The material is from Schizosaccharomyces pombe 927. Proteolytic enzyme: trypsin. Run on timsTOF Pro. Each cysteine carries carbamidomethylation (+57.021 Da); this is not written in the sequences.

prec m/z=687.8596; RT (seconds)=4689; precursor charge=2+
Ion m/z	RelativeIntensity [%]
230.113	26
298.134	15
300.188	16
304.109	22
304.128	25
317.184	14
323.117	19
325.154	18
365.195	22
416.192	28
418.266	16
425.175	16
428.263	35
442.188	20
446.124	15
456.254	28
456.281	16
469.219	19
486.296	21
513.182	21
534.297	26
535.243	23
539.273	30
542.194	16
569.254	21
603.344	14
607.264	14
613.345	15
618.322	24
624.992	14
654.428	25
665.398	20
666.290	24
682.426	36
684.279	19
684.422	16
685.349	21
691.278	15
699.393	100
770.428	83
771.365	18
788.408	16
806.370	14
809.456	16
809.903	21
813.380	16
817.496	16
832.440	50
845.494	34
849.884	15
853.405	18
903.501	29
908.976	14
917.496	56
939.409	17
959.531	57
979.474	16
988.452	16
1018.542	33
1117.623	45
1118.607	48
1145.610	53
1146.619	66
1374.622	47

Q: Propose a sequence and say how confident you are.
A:
  RLGEIIYGGWPN (0.99)

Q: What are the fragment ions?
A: 1146.62 is b10 isotope | 959.53 is b9 | 1145.61 is b10 | 682.43 is b6 | 428.26 is a4 | 845.49 is b7 | 416.19 is y3 | 456.25 is b4 | 230.11 is y2 | 654.43 is a6 | 665.40 is b6-17 | 817.50 is a7

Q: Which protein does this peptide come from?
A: Uncharacterized protein C23C11.06c (SPAC23C11.06c, O13912), residues 524 to 535.

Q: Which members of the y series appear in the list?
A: y2 and y3.

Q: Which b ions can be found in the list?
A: b4, b6, b7, b9 and b10.

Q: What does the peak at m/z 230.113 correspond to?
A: Peak m/z 230.113 -> y2: the last 2 residues (PN), charge 1+.